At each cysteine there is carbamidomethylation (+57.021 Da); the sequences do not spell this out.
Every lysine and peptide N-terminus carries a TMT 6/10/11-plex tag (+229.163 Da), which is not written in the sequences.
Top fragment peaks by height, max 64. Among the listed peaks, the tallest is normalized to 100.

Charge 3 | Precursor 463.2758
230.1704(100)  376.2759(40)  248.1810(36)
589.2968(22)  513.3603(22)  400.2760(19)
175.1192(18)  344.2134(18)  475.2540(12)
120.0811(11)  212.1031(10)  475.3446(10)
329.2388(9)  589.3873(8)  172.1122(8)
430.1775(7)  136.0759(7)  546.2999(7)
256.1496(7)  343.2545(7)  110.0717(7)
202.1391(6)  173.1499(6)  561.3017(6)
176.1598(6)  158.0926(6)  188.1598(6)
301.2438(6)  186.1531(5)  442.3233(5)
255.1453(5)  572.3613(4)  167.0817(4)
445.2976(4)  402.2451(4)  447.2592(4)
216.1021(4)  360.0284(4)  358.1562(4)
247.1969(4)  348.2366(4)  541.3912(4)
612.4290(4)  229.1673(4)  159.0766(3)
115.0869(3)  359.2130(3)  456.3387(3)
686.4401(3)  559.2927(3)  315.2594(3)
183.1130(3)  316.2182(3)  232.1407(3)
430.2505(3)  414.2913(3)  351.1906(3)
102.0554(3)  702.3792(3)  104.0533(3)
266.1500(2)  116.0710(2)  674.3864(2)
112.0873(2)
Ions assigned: 376.2759 = y1, 475.3446 = y2, 589.3873 = y3, 686.4401 = y4, 344.2134 = b1, 475.2540 = b2, 589.2968 = b3, 702.3792 = b4, 572.3613 = y3-NH3, 316.2182 = a1, 447.2592 = a2, 561.3017 = a3, 674.3864 = a4, 104.0533 = imm M, 230.1704 = tag ion
Proposed sequence: NMNLPNVK [99%]
Calculated monoisotopic mass: 1386.8059 Da
Precursor error: -0.2 ppm
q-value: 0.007
Stretches of unproven order: none

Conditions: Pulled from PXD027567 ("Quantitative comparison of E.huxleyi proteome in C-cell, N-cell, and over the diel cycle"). Species: Emiliania huxleyi. Cells sonicated in SDS buffer, FASP/on-filter tryptic digest, TMT labelling, C18 desalting; nanoLC (EASY-nLC 1000, C18, 4 h gradient) on Q Exactive HF. Digestion enzyme: trypsin. The peptide ions were fragmented by HCD; the mass spectrometer was Q Exactive HF.